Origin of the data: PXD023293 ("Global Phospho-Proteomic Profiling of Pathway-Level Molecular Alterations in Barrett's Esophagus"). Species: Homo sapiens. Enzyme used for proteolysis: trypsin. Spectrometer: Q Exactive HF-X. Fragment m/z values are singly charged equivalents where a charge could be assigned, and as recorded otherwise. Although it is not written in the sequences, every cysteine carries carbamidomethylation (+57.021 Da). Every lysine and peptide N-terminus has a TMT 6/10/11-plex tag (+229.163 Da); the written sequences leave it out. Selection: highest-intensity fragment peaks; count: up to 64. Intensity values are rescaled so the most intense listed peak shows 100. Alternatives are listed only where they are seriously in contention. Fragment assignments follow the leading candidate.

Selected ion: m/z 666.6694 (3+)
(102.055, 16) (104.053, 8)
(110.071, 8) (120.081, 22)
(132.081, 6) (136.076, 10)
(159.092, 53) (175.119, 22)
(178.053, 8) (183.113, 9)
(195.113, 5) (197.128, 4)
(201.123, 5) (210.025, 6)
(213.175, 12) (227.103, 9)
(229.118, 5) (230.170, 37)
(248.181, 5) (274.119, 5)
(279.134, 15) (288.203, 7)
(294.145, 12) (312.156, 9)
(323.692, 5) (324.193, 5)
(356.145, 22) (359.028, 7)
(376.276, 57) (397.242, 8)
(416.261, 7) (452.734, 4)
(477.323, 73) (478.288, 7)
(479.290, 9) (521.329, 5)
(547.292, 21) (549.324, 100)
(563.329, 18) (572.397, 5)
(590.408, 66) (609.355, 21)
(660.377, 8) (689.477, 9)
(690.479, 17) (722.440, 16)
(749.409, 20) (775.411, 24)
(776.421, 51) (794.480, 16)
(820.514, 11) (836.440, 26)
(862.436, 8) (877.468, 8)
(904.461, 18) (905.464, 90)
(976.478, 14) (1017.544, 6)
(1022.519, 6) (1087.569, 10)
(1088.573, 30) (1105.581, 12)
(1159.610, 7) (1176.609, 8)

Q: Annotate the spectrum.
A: 102.055 immonium E, 120.081 immonium F, 159.092 immonium W, 175.119 y1, 230.170 tag ion, 288.203 y2, 416.261 y3, 547.292 b3, 563.329 y4, 660.377 b4, 749.409 y5, 836.440 y6, 862.436 b6, 976.478 b7, 1022.519 y7

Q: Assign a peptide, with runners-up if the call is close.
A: STELDSNWSWFQLR [0.99]

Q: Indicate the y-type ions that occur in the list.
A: y1, y2, y3, y4, y5, y6 and y7.

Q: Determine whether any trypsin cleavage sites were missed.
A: Count: 0.